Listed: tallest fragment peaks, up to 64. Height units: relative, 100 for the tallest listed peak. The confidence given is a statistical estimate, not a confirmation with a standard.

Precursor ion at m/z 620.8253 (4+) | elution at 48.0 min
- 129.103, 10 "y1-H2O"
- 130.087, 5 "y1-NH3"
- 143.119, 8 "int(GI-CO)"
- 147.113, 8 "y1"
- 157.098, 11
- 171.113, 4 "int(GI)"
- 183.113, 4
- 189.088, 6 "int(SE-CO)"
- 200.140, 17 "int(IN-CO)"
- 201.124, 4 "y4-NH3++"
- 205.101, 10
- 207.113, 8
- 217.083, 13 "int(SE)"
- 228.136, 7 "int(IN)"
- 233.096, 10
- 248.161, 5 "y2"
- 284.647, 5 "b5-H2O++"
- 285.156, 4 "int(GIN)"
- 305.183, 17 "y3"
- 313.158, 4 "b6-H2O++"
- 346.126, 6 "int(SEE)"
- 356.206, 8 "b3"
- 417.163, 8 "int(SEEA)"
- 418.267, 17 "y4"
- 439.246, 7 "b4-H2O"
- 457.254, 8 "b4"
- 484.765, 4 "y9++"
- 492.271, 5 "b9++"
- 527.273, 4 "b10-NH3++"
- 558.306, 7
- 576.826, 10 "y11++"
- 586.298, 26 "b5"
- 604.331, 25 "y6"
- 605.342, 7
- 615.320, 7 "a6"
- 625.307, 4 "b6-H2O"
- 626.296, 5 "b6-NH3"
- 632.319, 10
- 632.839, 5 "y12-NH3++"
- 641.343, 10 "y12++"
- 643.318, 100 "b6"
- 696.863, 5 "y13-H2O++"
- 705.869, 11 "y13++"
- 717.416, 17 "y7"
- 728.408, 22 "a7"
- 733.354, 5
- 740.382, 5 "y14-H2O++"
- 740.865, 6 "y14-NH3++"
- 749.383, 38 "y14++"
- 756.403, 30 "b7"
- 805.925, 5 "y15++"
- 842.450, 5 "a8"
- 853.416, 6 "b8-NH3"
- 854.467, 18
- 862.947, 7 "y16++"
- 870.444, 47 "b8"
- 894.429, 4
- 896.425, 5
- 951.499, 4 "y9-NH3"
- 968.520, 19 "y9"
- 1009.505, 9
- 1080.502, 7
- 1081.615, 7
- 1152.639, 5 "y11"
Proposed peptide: RAQTEGINISEEALNHLGEIGTK 99%
Modifications: none
Calculated mass: 2479.2667 Da
Mass error: +2.2 ppm
Intensity explained: 83%
Source protein: RuvB-like 1 (RUVBL1, Q9Y265)
Protein's organism: Homo sapiens
Precursor neutral mass: 2479.272 Da
Order not shown by the fragments: R1-Q3, A13-L14, N15-H16, G18-E19

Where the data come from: Sampled organism(s): Homo sapiens. Precursor fragmentation: HCD.